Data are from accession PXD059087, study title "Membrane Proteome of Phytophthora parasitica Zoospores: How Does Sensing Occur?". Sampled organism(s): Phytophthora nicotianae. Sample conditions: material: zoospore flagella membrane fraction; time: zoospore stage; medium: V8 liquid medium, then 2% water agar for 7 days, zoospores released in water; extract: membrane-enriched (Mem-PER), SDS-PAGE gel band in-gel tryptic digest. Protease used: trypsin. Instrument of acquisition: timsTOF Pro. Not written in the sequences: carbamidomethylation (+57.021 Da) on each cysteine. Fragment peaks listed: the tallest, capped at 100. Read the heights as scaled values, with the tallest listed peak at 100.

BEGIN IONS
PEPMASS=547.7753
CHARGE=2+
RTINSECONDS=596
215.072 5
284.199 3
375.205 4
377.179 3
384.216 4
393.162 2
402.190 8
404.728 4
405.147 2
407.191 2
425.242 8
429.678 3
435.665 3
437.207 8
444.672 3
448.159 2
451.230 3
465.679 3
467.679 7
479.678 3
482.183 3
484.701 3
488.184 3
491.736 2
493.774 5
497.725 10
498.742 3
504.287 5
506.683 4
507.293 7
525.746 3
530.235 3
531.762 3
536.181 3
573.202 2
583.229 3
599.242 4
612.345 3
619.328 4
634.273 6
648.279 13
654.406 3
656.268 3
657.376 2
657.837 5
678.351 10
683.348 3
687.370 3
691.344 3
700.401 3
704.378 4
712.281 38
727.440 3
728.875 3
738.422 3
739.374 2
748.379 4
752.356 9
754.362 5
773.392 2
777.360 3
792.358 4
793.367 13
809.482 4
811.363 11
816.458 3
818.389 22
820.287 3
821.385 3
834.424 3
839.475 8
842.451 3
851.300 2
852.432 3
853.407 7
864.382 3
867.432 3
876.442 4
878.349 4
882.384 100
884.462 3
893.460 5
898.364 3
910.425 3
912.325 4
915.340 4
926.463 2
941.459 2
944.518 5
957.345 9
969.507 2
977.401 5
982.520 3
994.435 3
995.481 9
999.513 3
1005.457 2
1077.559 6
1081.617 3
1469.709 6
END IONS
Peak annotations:
| m/z | ion |
|---|---|
| 712.281 | y5 |
| 882.384 | y7 |
| 995.481 | y8 |
| 284.199 | b3 |
| 773.392 | b7 |
| 648.279 | y5-CH4SO |
| 818.389 | y7-CH4SO |
| 864.382 | y7-H2O |
Sequences that fit:
#1 VIAVDM[+15.9949]QM[+15.9949]R [fairly confident, 95%]
Monoisotopic mass: 1093.5260 Da; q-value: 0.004; Stretches of unproven order: D5-Q7, M8-R9